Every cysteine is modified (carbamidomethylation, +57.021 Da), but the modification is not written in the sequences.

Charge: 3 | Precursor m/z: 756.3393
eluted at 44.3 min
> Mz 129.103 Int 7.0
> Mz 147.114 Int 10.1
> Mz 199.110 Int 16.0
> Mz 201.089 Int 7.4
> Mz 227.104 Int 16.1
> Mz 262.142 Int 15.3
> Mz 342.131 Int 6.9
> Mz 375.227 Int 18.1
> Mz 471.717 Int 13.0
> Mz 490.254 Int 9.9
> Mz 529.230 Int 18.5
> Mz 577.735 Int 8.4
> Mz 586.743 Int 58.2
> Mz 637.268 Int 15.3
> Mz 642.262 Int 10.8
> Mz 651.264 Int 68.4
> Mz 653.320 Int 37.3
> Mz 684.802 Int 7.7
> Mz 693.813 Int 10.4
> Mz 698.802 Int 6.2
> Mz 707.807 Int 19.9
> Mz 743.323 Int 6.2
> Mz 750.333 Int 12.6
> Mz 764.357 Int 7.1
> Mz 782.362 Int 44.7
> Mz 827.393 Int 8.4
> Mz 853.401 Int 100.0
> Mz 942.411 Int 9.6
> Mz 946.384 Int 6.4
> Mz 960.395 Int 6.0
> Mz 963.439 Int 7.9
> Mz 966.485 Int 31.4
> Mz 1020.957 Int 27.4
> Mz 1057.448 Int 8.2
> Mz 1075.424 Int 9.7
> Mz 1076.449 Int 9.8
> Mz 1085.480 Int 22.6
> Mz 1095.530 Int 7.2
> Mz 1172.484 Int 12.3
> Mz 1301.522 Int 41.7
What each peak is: y1 +K (147.114); y2 +D (262.142); y3 +L (375.227); y4 +D (490.254); y5 +Y (653.320); y6 +E (782.362); y7 +A (853.401); y8 +L (966.485); y9 +E (1095.530); y16++ (963.439); y17++ +D (1020.957); y18++ +E (1085.480); b2 +PE (227.104); b3 +D (342.131); b7 (827.393); b8++ +D (471.717); b9 +D (1057.448); b9++ (529.230); b10 +D (1172.484); b10++ (586.743); b11 +E (1301.522); b11++ (651.264); b12++ +L (707.807); b13++ +A (743.323); y1-H2O (129.103); y6-H2O (764.357); b10-H2O++ (577.735); b11-H2O++ (642.262); b12-H2O++ (698.802); a2 (199.110); parent-H2O+++ (750.333); int AE (201.089)
Proposed sequence: PEDDRTLDDDELAEYDLDK
P(correct): 0.99
PTMs: none
Molecular formula: C94H143N23O42
Theoretical neutral mass: 2265.9761 Da
Precursor error: +8.8 ppm
Protein match: Periodic tryptophan protein 1 homolog (PWP1, Q13610)
Residues: 81-99
Taxon: Homo sapiens
Observed mass: 2265.996 Da
Residues the ladder does not order: D4-L7

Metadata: organism=Homo sapiens. MS2 fragmentation method: HCD.